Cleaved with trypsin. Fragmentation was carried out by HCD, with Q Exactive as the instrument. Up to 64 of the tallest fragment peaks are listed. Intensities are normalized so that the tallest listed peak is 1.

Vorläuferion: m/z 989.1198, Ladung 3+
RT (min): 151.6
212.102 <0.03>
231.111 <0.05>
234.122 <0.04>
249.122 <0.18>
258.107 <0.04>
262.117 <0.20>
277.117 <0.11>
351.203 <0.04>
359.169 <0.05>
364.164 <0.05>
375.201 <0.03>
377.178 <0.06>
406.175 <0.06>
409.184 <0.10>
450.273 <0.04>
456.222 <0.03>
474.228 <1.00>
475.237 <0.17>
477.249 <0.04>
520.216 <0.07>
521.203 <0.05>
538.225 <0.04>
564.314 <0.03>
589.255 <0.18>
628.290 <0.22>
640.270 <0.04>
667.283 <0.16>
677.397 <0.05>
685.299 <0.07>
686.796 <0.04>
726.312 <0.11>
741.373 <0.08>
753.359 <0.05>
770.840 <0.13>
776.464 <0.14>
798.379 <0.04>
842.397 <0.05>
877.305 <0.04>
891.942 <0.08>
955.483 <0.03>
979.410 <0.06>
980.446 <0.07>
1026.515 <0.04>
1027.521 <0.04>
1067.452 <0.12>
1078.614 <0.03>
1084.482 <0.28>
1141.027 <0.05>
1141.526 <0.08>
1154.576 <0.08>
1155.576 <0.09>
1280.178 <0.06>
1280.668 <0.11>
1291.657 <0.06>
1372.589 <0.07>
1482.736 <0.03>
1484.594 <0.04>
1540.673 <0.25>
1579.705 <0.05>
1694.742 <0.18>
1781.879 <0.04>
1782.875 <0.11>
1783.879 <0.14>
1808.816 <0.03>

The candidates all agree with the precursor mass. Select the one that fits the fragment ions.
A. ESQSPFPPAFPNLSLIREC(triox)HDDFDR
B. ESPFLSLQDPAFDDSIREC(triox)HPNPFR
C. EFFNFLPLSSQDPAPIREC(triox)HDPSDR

EFFNFLPLSSQDPAPIREC(triox)HDPSDR, candidate C. Matches among the b and y ions: 0 for A, 0 for B and 16 for C.

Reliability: highly likely
Marked peaks: 234.122 -> internal FN-CO, 249.122 -> a2, 262.117 -> internal FN, 277.117 -> b2, 359.169 -> y3-H2O, 375.201 -> internal NFL, 377.178 -> y3, 406.175 -> b3-H2O, 409.184 -> internal FFN, 456.222 -> y4-H2O, 474.228 -> y4, 520.216 -> b4-H2O, 521.203 -> b4-NH3, 538.225 -> b4, 589.255 -> y5, 628.290 -> internal PLSSQD, 667.283 -> b5-H2O, 685.299 -> b5, 686.796 -> y11^2, 726.312 -> y6, 770.840 -> y13^2, 798.379 -> b6, 877.305 -> y7, 979.410 -> y17^2, 1084.482 -> y19^2, 1141.027 -> y20^2, 1141.526 -> y20^2 isotope, 1372.589 -> y11, 1540.673 -> y13